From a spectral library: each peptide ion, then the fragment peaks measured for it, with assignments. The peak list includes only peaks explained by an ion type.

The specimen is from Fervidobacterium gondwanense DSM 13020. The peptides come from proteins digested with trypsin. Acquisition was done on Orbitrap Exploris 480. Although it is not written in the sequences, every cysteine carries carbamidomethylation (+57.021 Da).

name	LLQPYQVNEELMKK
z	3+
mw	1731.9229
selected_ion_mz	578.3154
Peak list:
• 129.102, 674 "y1-H2O"
• 130.086, 219 "y1-NH3"
• 136.076, 469 "immonium Y"
• 147.113, 152 "y1"
• 199.180, 1000 "a2"
• 227.176, 443 "b2"
• 233.128, 399 "internal PY-CO"
• 242.150, 140 "internal LQ"
• 261.123, 354 "internal PY"
• 275.208, 245 "y2"
• 292.130, 206 "internal YQ"
• 373.137, 129 "internal NEE"
• 389.182, 419 "internal QPY"
• 406.248, 175 "y3"
• 495.771, 101 "y8++"
• 519.328, 143 "y4"
• 550.797, 144 "y9-H2O++"
• 648.378, 127 "y5"
• 689.857, 383 "y11++"
• 744.878, 373 "y12-H2O++"
• 745.373, 467 "y12-NH3++"
• 874.443, 154 "y7-NH3"
• 891.465, 363 "y7"
• 990.522, 358 "y8"
• 1101.557, 189 "y9-NH3"
• 1118.584, 366 "y9"
• 1214.594, 107 "b10"
• 1281.645, 227 "y10"
END
Confidence: secure

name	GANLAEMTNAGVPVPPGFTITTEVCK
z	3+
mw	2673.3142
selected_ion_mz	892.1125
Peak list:
• 120.081, 17 "immonium F"
• 129.102, 29 "y1-H2O"
• 130.086, 20 "y1-NH3"
• 133.043, 44 "immonium C(cam)"
• 147.113, 56 "y1"
• 155.082, 30 "internal PG"
• 169.134, 96 "internal VP-CO"
• 197.129, 55 "internal VP"
• 243.110, 79 "b3"
• 252.136, 19 "internal PPG"
• 289.131, 24 "y2-H2O"
• 307.143, 131 "y2"
• 328.199, 34 "a4"
• 356.190, 24 "b4"
• 399.203, 29 "internal PPGF"
• 406.214, 30 "y3"
• 410.199, 19 "b5-NH3"
• 427.228, 23 "b5"
• 500.248, 23 "internal PPGFT"
• 535.256, 22 "y4"
• 556.267, 37 "b6"
• 613.332, 17 "internal PPGFTI"
• 617.812, 17 "y11-H2O++"
• 626.817, 74 "y11++"
• 627.320, 86 "y11++ 13C"
• 666.337, 27 "y12-H2O++"
• 675.342, 1000 "y12++"
• 737.352, 50 "y6"
• 788.353, 25 "b8"
• 850.435, 33 "y7"
• 851.451, 16 "y16++"
• 951.482, 62 "y8"
• 956.429, 33 "b10-NH3"
• 973.442, 42 "b10"
• 1013.444, 50 "b11-NH3"
• 1030.464, 41 "b11"
• 1031.470, 43 "b11 13C"
• 1111.518, 29 "b12-H2O"
• 1112.515, 51 "b12-NH3"
• 1129.532, 57 "b12"
• 1155.578, 52 "y10"
• 1252.622, 116 "y11"
• 1349.677, 290 "y12"
• 1545.797, 63 "y14"
END
Confidence: secure

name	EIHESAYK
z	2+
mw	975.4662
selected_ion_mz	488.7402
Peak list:
• 129.102, 1000 "y1-H2O"
• 130.087, 557 "y1-NH3"
• 136.076, 619 "immonium Y"
• 147.113, 629 "y1"
• 215.140, 614 "a2"
• 251.152, 58 "internal IH"
• 267.109, 149 "internal HE"
• 288.120, 74 "internal ESA"
• 310.177, 164 "y2"
• 354.140, 80 "internal HES"
• 362.184, 239 "b3-H2O"
• 367.677, 862 "y6++"
• 380.192, 154 "b3"
• 381.212, 69 "y3"
• 424.222, 98 "y7++"
• 425.181, 164 "internal HESA"
• 468.244, 239 "y4"
• 479.735, 270 "precursor-H2O++"
• 491.227, 149 "b4-H2O"
• 578.255, 216 "b5-H2O"
• 579.268, 97 "y5-H2O"
• 597.285, 431 "y5"
• 649.291, 333 "b6-H2O"
• 667.305, 110 "b6"
• 734.351, 774 "y6"
END
Confidence: secure